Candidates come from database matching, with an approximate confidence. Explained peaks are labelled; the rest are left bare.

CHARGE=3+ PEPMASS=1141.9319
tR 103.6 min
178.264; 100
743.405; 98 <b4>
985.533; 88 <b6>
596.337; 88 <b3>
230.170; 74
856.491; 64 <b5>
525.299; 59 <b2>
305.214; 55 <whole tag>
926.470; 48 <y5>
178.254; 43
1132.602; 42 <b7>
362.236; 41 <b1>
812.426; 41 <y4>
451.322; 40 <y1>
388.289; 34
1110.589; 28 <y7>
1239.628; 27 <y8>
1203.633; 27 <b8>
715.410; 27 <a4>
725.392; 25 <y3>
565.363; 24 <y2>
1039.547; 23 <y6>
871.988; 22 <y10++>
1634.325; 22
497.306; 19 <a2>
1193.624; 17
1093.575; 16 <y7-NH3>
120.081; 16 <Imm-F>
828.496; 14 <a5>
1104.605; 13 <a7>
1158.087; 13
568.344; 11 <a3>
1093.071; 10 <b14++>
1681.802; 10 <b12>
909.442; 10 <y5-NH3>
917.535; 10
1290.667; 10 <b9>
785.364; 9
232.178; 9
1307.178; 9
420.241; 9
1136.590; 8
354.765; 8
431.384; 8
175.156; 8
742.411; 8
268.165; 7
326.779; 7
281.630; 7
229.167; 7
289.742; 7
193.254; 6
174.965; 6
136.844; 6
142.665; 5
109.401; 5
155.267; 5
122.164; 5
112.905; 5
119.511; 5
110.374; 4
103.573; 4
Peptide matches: {"(tmtpro)-GYAFIEFASFEDAK(tmtpro)EALNSC(cam)NK(tmtpro)": 0.99}
PTMs: a TMTpro tag on the N-terminus, a TMTpro tag on K14, carbamidomethylation on C20 and a TMTpro tag on K22; Calculated mass: 3422.7638 Da; Intensity explained: 68%; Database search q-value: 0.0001; Protein match: Nucleolin (Ncl, P09405); Protein's organism: Mus musculus

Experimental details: The sample under study is from Mus musculus. Conditions of this sample: material: heart. Protease used: trypsin. Data were collected with HCD fragmentation on Orbitrap Fusion Lumos.